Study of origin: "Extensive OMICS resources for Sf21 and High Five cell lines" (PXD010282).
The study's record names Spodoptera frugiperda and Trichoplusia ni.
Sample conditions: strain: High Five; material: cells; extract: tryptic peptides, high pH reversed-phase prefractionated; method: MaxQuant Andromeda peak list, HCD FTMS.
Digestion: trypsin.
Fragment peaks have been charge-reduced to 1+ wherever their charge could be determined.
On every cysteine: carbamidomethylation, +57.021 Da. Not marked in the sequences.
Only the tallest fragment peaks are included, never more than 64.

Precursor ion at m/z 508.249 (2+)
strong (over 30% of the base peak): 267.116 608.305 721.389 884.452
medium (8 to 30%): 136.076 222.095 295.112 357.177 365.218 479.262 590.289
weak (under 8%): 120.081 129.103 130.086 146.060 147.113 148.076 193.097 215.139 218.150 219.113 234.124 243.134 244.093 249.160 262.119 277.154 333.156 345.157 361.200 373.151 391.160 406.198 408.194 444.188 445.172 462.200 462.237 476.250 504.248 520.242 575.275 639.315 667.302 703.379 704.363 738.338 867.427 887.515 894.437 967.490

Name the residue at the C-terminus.
Lysine, K.

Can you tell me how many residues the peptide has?
Peptide length = 8 residues.

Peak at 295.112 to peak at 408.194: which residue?
Gap 113.082: leucine or isoleucine (L/I), residue mass 113.084.

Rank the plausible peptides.
1. MYIENFAK - 99%

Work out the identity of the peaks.
F immonium: 120.081
y1-H2O: 129.103
y1-NH3: 130.086
Y immonium: 136.076
y1: 147.113
int IE-CO: 215.139
y2: 218.150
int FA: 219.113
int NF-CO: 234.124
int IE: 243.134
int EN: 244.093
int YI-CO: 249.160
int NF: 262.119
a2: 267.116
int YI: 277.154
b2: 295.112
int NFA: 333.156
int IEN: 357.177
y6++: 361.200
y3: 365.218
int ENF-H2O: 373.151
int ENF: 391.160
int YIE: 406.198
b3: 408.194
int ENFA: 462.200
y4-NH3: 462.237
y4: 479.262
int IENF: 504.248
int YIEN: 520.242
y5-H2O: 590.289
y5: 608.305
y6-H2O: 703.379
y6-NH3: 704.363
y6: 721.389
y7-NH3: 867.427
y7: 884.452

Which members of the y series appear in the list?
y1, y2, y3, y4, y5, y6 and y7.